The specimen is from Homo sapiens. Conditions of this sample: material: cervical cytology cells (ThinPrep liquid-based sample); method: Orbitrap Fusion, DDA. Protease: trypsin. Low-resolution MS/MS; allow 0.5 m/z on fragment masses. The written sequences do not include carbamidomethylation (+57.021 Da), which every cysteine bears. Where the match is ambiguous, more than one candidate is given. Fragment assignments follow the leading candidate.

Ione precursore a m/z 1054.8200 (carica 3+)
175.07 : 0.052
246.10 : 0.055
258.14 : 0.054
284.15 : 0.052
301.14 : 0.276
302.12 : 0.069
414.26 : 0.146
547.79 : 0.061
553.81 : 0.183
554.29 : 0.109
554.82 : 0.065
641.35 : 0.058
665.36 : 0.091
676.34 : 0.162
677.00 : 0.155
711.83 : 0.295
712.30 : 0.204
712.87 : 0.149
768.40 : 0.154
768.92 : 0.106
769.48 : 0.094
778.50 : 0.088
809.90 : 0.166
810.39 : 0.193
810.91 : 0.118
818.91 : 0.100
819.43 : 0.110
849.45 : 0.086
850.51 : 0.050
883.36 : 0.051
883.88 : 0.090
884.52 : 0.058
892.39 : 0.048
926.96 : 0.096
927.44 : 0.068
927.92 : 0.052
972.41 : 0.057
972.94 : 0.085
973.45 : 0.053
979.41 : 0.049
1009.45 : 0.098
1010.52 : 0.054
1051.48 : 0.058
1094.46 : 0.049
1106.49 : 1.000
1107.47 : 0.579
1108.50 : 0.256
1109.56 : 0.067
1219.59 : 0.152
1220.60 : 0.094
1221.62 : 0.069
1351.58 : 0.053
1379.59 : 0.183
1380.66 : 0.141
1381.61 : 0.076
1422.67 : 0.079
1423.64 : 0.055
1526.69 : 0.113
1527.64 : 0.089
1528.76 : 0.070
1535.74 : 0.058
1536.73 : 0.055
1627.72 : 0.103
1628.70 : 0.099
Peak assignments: 175.07 y1 +R, 246.10 y2 +A, 665.36 y5 +CQM, 778.50 y6 +L, 849.45 y7 +A, 1009.45 y8 +C, 1106.49 y9 +P, 553.81 y9 2+, 1219.59 y10 +L, 1379.59 y11 +C, 1526.69 y12 +F, 1627.72 y13 +T, 301.14 b2 +YH, 414.26 b3 +I, 979.41 b9, 1094.46 b10 +D, 547.79 b10 2+, 1351.58 b12 +WA, 676.34 b12 2+, 1422.67 b13 +A, 711.83 b13 2+, 1535.74 b14 +L, 818.91 b15 2+ +T, 892.39 b16 2+ +F, 972.94 b17 2+ +C, 284.15 b2-NH3, 809.90 b15-H2O 2+, 883.36 b16-H2O 2+, 768.40 b14 2+ or b7-NH3, 850.51 y7 isotope, 1010.52 y8 isotope, 1107.47 y9 isotope, 1220.60 y10 isotope, 1380.66 y11 isotope, 1423.64 b13 isotope, 1527.64 y12 isotope, 1536.73 b14 isotope, 1628.70 y13 isotope
Best match: YHIQGSVGHDWAALTFCLPCALCQMAR - 99%
Mods: only the fixed ones; Chemical formula: C138H208N40O38S4; Calculated mass: 3161.4456 Da; Explained intensity: 67%; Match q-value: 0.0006; Protein: Cornifelin (CNFN, Q9BYD5); Observed mass: 3161.438 Da